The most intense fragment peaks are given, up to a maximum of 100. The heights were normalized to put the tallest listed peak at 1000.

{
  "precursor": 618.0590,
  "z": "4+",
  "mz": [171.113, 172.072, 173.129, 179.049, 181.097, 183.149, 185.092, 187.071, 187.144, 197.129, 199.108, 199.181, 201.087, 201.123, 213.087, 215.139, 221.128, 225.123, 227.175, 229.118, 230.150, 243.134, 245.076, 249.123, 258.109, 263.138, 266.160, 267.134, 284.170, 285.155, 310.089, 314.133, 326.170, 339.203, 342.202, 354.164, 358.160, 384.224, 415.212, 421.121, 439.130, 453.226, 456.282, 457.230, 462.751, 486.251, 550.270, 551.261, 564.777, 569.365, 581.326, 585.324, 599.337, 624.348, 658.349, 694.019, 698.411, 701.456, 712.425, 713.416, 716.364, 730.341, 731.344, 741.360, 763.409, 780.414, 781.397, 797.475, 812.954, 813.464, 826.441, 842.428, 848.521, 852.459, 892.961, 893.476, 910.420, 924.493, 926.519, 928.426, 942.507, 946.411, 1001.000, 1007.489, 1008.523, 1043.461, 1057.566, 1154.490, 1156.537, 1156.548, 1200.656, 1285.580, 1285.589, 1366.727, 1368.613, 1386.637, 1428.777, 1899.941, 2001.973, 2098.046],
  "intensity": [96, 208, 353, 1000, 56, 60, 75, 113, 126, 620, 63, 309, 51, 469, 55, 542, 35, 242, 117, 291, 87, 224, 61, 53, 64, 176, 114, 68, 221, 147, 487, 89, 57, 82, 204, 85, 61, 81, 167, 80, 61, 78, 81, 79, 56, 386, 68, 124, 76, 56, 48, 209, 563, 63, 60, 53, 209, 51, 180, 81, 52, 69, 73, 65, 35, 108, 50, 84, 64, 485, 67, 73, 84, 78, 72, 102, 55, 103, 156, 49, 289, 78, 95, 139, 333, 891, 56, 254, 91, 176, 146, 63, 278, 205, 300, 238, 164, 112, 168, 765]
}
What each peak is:
| m/z | ion |
|---|---|
| 284.170 | y2+ +HK |
| 415.212 | y3+ +M |
| 486.251 | y4+ +A |
| 599.337 | y5+ +L |
| 712.425 | y6+ +L |
| 813.464 | y7+ +T |
| 942.507 | y8+ +E |
| 892.961 | y15++ |
| 1899.941 | y16+ +D |
| 1001.000 | y17++ +T |
| 2098.046 | y18+ +P |
| 243.134 | b2+ +EL |
| 928.426 | b8+ |
| 266.160 | y2-H2O+ |
| 924.493 | y8-H2O+ |
| 462.751 | y8-H2O++ |
| 225.123 | b2-H2O+ |
| 354.164 | b3-H2O+ |
| 910.420 | b8-H2O+ |
| 215.139 | a2+ |
| 314.133 | internal PTD |
| 358.160 | internal EDI |
| 453.226 | internal LAMH |
Best candidate: ELEPTDSRLEEDIETLLAMHK
How sure: firm, 99%
Other possibilities: none close
Molecular formula: C105H173N27O39S
Precursor error: -1.4 ppm
Explained intensity: 30%
Taxon: Nematostella vectensis
Measured neutral mass: 2468.207 Da

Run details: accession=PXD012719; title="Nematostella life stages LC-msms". The biological source of the sample is Nematostella vectensis. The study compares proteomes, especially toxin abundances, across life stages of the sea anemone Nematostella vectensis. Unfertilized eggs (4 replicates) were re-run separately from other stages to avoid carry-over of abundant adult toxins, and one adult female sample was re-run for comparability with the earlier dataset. Cleavage enzyme: trypsin. Run on Q Exactive. The peak lists were processed by MaxQuant, which moves fragments of known charge to their 1+ m/z.